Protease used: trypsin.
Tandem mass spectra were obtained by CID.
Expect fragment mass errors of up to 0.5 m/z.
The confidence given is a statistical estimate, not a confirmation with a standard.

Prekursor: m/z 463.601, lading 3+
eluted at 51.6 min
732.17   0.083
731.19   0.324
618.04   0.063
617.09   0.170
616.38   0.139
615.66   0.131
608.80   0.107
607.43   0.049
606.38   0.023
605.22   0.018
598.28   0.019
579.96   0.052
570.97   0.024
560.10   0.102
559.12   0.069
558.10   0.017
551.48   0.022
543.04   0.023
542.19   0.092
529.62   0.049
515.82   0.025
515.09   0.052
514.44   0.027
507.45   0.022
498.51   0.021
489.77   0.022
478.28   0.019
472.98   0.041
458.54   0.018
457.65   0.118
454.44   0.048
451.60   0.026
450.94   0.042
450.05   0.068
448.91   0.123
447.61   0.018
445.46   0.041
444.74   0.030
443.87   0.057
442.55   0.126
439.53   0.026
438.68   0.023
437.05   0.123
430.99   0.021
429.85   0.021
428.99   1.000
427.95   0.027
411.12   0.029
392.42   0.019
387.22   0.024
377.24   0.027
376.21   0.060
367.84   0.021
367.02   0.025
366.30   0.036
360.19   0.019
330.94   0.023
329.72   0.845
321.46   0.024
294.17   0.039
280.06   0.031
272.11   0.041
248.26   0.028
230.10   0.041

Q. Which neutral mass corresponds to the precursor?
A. Mass (neutral) 1387.781 Da, computed as (m/z − 1.00728) × 3.

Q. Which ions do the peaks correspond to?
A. 428.99 (y7-18^2+ or y7-17^2+) | 329.72 (y5^2+) | 731.19 (b5) | 616.38 (b4) | 457.65 (precursor-18^3+) | 542.19 (y4-17) | 732.17 (b5 isotope) | 515.09 (b3) | 272.11 (y2) | 543.04 (y4-17 isotope)

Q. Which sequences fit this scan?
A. (+229.16)-TLATDVMRPR
Reliability: 0.99

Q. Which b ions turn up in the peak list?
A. b3, b4 and b5.

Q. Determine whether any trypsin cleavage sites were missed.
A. There are none.